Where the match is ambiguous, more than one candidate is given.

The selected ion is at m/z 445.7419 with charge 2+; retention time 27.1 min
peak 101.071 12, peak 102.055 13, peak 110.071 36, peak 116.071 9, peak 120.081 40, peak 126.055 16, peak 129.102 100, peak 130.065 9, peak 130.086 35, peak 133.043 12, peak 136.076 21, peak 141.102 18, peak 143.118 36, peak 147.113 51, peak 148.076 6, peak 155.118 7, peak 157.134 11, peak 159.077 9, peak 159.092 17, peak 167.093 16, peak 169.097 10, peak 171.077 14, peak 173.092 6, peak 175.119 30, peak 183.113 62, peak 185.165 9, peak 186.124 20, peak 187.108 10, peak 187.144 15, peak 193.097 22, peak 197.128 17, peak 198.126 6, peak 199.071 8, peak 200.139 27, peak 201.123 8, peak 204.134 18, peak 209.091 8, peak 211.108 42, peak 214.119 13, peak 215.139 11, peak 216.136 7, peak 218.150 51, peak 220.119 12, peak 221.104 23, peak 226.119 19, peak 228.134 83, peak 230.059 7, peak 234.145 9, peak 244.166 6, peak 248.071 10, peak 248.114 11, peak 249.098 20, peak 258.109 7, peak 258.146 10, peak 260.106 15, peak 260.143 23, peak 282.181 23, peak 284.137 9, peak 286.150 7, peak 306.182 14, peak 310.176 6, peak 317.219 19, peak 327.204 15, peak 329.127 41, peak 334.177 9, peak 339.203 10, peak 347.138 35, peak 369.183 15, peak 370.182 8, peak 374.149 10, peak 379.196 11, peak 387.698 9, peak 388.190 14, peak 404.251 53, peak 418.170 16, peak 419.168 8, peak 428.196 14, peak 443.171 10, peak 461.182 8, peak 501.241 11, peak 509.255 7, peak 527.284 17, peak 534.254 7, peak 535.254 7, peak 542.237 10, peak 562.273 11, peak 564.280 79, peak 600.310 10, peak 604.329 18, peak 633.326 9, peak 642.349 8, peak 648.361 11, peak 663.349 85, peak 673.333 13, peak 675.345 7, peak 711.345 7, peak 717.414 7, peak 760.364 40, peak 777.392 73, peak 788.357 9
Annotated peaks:
147.113	y1
218.150	y2
317.219	y3
404.251	y4
564.280	y5
663.349	y6
777.392	y7
228.134	b2
327.204	b3
673.333	b6
129.102	y1-H2O
130.086	y1-NH3
201.123	y2-NH3
760.364	y7-NH3
211.108	b2-NH3
310.176	b3-NH3
200.139	a2
258.146	internal SVA
329.127	internal VC[+57.0215]S-H2O
347.138	internal VC[+57.0215]S
374.149	internal NVC[+57.0215]
461.182	internal NVC[+57.0215]S
133.043	immonium C(cam)
Sequence: LNVC[+57.0215]SVAK
Match confidence: 99%
Close rivals: none close
Theoretical neutral mass: 889.4691 Da
Precursor error: +0.1 ppm
Matched intensity: 46%
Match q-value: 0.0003
Protein: Stanniocalcin-1 (STC1, A0A9L0R8G6)
Location: 276-283
Residues whose order the peaks leave open: none

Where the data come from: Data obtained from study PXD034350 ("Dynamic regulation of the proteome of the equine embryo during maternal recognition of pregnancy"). Taxon: Equus caballus. The protease used was trypsin. The peptide ions were fragmented by HCD; the mass spectrometer was Q Exactive HF.